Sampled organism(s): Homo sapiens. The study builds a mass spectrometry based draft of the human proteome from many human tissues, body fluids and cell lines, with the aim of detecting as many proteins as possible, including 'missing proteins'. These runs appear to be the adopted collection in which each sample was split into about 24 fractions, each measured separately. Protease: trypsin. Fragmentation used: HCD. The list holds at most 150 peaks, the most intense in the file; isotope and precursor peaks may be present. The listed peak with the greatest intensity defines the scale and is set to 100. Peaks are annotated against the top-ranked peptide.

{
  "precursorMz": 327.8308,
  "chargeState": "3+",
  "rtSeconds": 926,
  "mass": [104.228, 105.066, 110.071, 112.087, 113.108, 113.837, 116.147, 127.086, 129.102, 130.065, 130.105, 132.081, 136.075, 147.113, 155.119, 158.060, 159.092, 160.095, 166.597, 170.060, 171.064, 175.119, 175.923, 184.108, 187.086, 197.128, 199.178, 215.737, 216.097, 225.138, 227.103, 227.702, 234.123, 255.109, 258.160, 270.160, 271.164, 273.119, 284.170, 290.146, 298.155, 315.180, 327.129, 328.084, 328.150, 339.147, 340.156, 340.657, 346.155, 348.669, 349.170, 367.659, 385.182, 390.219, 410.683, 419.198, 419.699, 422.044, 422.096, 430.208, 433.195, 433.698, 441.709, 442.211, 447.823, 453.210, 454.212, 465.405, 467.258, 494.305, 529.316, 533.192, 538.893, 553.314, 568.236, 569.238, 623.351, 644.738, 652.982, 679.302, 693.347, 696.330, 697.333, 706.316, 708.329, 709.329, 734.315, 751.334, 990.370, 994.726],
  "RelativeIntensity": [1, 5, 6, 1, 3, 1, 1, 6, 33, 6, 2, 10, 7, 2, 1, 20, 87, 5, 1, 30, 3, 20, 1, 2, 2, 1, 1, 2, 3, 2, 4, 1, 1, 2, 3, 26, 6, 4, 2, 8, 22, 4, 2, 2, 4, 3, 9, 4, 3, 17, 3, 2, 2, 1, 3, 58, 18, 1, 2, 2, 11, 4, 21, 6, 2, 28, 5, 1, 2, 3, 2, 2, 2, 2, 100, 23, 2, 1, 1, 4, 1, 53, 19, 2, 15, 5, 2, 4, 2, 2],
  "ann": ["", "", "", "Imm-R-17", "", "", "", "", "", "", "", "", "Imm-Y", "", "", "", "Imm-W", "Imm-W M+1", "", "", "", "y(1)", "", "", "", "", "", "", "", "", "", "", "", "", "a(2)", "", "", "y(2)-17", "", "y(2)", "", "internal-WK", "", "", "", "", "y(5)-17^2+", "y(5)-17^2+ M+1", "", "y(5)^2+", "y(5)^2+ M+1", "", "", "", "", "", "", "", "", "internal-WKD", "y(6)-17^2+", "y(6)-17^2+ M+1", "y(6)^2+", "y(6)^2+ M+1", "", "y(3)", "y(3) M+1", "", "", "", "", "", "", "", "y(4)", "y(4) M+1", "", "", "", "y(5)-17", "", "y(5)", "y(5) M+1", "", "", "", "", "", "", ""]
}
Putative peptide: VWKDYDR
P(correct): 0.99
Share of listed intensity explained: 55% | From protein: Reticulocalbin-1 (RCN1, Q15293) | Organism: Homo sapiens